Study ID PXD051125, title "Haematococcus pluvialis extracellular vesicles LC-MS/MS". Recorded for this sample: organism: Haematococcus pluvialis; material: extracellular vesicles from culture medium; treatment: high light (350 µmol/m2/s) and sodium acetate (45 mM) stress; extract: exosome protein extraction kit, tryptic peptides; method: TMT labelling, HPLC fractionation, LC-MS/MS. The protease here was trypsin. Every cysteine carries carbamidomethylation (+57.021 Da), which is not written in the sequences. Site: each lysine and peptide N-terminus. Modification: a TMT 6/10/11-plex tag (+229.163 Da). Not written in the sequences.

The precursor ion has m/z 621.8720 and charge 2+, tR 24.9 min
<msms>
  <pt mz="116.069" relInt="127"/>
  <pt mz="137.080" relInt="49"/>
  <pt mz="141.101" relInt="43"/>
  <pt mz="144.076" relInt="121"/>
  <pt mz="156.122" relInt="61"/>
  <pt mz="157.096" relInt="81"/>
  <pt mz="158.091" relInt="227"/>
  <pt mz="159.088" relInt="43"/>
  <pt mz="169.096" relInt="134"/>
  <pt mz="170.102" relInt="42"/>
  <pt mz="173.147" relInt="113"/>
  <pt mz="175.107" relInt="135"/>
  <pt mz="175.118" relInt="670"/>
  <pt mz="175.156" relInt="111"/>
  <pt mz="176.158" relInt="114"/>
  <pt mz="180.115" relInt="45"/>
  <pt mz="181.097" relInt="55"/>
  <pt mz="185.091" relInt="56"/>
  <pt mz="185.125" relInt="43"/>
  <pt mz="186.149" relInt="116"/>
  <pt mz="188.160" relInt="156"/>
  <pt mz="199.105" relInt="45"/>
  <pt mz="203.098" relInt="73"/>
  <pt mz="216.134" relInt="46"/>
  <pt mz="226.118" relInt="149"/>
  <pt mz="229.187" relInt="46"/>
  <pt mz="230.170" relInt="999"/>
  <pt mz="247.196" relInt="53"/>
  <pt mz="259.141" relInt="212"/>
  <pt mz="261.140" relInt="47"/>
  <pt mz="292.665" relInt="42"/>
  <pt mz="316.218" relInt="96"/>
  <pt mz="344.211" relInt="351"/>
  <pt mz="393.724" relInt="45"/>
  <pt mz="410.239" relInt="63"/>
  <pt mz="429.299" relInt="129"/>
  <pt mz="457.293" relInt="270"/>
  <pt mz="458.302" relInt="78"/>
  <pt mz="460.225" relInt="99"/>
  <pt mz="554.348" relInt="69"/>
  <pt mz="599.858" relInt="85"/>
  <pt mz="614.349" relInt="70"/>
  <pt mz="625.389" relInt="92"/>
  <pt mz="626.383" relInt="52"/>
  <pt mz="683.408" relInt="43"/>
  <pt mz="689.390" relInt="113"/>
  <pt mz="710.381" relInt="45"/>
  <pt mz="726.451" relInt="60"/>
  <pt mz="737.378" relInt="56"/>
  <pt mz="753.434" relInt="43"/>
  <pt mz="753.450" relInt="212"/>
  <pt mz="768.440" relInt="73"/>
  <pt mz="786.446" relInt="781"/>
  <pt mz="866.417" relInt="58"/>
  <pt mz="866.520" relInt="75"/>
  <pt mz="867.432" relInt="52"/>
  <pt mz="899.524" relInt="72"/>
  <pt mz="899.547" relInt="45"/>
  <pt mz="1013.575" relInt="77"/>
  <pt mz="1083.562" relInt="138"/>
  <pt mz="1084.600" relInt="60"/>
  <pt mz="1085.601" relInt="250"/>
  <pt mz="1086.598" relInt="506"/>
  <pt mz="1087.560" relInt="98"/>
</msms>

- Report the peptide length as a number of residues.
  It contains 10 residues.

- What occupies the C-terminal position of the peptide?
  Arginine, R.

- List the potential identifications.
  NLPAGAITTR [very high, 99%]

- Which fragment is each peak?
  141.101 internal-PA-CO, 158.091 y_1-NH3, 169.096 internal-PA, 175.118 y_1, 185.125 internal-AI, 226.118 internal-PAG, 230.170 cleaved tag, 259.141 y_2-NH3, 316.218 a_1, 344.211 b_1, 393.724 y_8 2+, 410.239 internal-PAGAI, 429.299 a_2, 457.293 b_2, 554.348 b_3, 625.389 b_4, 689.390 y_7, 753.450 b_6, 768.440 y_8-H2O, 786.446 y_8, 866.520 b_7, 899.524 y_9

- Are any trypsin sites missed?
  Zero.